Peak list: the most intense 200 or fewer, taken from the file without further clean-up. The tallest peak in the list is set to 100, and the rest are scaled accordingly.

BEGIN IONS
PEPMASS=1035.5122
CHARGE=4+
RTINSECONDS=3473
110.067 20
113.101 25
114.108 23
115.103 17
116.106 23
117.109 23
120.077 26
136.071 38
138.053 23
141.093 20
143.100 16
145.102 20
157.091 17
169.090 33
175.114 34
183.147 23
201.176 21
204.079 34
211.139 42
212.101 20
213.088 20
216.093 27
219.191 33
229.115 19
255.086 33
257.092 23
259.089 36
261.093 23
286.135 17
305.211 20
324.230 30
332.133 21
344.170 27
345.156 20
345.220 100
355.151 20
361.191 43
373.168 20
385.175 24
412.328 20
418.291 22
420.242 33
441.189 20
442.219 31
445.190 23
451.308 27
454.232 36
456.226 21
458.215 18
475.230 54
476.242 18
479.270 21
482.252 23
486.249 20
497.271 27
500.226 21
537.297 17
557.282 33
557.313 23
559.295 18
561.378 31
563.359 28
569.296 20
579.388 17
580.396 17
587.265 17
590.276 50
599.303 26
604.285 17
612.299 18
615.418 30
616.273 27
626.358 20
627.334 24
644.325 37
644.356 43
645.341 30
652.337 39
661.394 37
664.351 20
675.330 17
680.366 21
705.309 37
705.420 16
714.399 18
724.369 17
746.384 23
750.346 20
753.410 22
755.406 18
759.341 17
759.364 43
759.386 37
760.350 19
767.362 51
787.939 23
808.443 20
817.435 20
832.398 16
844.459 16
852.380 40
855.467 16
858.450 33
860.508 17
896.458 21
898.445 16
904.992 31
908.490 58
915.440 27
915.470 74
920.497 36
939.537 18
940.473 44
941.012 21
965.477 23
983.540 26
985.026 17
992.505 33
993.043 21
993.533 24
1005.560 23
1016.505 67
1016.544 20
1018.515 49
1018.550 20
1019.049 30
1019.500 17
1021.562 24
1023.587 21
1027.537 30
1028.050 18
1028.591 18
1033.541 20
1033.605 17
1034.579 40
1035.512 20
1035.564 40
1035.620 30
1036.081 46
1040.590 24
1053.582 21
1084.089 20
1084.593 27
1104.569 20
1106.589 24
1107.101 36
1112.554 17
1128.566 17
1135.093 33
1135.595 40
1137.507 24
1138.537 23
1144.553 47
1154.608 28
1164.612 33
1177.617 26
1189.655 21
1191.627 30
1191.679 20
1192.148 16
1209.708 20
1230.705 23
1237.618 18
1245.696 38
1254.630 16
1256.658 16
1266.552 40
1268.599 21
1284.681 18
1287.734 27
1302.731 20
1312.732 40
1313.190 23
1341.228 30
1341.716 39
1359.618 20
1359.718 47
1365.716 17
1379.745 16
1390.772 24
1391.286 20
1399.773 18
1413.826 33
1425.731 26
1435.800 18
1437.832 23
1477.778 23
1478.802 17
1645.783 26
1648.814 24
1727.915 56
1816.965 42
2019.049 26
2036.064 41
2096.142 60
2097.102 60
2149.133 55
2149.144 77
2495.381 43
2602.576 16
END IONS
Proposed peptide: (itraq8)-QIDMAGLMSQVLHSPALN(deam)GLLEGVSQQTGVDSPN(deam)GLR
Est. probability: 80%
Alternative assignments: none of these (confidence 20%)
Ions assigned: tag reporter = 114.108, tag reporter = 115.103, tag reporter = 116.106, tag reporter = 117.109, intact tag = 305.211, y3 = 345.220, PALN(deam)G internal = 454.232, y5 = 557.313, y6 = 644.325, b3-NH3 = 644.356, b3 = 661.394, y7 = 759.364, y8 = 858.450, y9-NH3 = 898.445, b14 2+ = 908.490, y9 = 915.440, b6 = 920.497, b16 2+ = 992.505, y10 = 1016.505, b7-NH3 = 1016.544, b18 2+ = 1106.589, b19 2+ = 1135.093, b19 2+ 13C = 1135.595, y11 = 1144.553, b8 = 1164.612, b20 2+ = 1191.627, y12-H2O = 1254.630, b23 2+ = 1341.228, b25-NH3 2+ = 1425.731, b17 = 2097.102, b21 = 2495.381

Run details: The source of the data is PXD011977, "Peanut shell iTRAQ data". organism=Arachis hypogaea. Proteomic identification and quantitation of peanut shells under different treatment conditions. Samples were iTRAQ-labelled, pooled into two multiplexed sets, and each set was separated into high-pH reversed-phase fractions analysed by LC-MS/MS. The sample: run type: fraction series; material: shell; extract: high-pH reversed-phase peptide fraction; itraq channels: mixed treatment conditions. Proteins were proteolysed with trypsin. The spectra were recorded on TripleTOF 5600.